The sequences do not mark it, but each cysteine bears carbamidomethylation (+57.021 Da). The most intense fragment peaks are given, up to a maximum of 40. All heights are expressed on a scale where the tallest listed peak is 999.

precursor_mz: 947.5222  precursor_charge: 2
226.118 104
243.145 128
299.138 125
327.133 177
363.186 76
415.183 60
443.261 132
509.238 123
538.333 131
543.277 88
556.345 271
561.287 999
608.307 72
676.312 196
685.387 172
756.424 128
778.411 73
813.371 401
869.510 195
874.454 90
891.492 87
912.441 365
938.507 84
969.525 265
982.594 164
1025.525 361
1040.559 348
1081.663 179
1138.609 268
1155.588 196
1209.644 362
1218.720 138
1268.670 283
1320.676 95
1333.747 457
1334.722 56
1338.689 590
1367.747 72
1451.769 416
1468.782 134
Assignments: int NK (243.145); y3 (363.186); int DPTT (415.183); b4 (443.261); b5-H2O (538.333); y5-H2O (543.277); b5 (556.345); y5 (561.287); y6 (676.312); b6 (685.387); b7 (756.424); y7 (813.371); b8 (869.510); y8 (912.441); precursor-H2O²⁺ (938.507); b9 (982.594); y9 (1025.525); b10 (1081.663); y10 (1138.609); y11 (1209.644); b11 (1218.720); y12-H2O (1320.676); b12 (1333.747); y12 (1338.689); y13 (1451.769)
Proposed sequence: LSNKLEALLVHDPTTDK
Match probability: 0.99
Alternative assignments: none
Molecular formula: C83H140N22O28 | Theoretical neutral mass: 1893.0207 Da | Precursor error: +4.8 ppm | Bonds covered: 10 of 16 | Precursor neutral mass: 1893.030 Da
Likely interfering peptide: YYVTVIDAPGHRDFIK (2+), giving b2 (327.133); y8 (969.525); y9 (1040.559); y10 (1155.588); y11 (1268.670); y12 (1367.747); y13 (1468.782)

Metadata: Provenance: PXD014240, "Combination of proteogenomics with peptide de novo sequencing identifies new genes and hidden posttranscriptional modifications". The sample was prepared from Sordaria macrospora. Conditions of this sample: strain: R19027 (wild type); genotype: wild type; genome: PRJNA391581; material: mycelium; time: 7 days; medium: BMM liquid medium; method: trypsin digestion, pH 8. Protease for the digest: trypsin.